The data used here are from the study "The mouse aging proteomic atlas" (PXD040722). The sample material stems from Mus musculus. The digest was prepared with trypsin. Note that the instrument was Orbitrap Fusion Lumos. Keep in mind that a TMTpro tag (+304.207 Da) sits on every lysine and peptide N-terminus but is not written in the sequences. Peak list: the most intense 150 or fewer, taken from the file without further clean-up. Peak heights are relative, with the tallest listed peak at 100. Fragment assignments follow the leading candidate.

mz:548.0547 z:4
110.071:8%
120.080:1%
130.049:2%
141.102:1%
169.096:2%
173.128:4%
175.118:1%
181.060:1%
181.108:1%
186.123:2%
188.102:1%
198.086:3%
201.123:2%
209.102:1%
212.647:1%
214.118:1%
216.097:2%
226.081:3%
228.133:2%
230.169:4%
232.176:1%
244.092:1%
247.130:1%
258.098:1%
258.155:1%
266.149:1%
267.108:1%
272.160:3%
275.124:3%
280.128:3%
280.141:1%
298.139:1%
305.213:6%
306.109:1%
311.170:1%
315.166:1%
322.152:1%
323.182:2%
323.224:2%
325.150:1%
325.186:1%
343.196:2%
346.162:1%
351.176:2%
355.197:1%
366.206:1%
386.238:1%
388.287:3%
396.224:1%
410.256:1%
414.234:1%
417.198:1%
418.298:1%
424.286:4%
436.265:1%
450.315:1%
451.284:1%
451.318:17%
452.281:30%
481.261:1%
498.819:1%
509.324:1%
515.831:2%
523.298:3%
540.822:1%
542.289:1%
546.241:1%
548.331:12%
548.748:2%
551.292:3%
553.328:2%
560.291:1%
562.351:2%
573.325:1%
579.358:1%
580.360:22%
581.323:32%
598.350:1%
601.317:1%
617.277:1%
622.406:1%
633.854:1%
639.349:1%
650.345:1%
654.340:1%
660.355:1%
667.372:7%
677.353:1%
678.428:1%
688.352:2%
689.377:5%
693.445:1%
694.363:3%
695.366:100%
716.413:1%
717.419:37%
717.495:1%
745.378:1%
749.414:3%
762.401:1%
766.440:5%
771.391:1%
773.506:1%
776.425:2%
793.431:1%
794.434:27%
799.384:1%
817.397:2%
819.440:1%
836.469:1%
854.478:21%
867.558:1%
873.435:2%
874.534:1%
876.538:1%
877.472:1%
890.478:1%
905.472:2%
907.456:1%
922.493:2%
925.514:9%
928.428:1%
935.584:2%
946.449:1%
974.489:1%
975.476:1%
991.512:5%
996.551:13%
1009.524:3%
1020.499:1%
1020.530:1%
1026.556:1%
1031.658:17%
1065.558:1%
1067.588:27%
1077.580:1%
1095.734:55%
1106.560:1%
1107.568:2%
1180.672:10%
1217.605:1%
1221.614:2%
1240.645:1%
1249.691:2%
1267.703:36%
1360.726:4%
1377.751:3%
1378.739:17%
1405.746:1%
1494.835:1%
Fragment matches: 110.071 is imm H; 120.080 is imm F; 173.128 is internal SL-CO; 181.108 is internal AH-CO; 186.123 is internal NV-CO; 188.102 is internal QS-CO; 198.086 is internal QS-H2O; 201.123 is internal SL; 209.102 is internal AH; 214.118 is internal NV; 216.097 is internal QS; 226.081 is internal EN-H2O; 228.133 is internal VQ; 244.092 is internal EN; 247.130 is internal HH-CO; 267.108 is internal HE; 272.160 is internal SLA; 275.124 is internal HH; 280.141 is internal AAH; 305.213 is tag ion; 315.166 is internal VQS; 343.196 is internal SLAA; 346.162 is internal AHH; 351.176 is internal AAAH; 417.198 is internal AAHH; 424.286 is a(1); 451.318 is y(1); 452.281 is b(1); 553.328 is a(2); 562.351 is y(2)-H2O; 580.360 is y(2); 581.323 is b(2); 667.372 is a(3); 677.353 is b(3)-H2O; 689.377 is y(10)-H2O^2; 695.366 is b(3); 717.419 is y(3); 766.440 is a(4); 776.425 is b(4)-H2O; 794.434 is b(4); 836.469 is y(4)-H2O; 854.478 is y(4); 905.472 is b(5)-NH3; 922.493 is b(5); 925.514 is y(5); 991.512 is b(6)-H2O; 996.551 is y(6); 1009.524 is b(6); 1067.588 is y(7); 1180.672 is y(8); 1249.691 is y(9)-H2O; 1267.703 is y(9); 1377.751 is y(10)-H2O; 1378.739 is y(10)-NH3; 1494.835 is y(11)
Assignment: FENVQSLAAAHHEK
Conf.: confident, 99%
Molecular formula: C85[13C]14H155N23[15N]4O28
Theoretical neutral mass: 2188.1886 Da
Precursor mass error: +0.5 ppm
Share of listed intensity explained: 72%
Bond coverage: 13 of 13
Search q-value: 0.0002
Protein: Spectrin alpha chain, erythrocytic 1 (Spta1, P08032)
Residues whose order the peaks leave open: none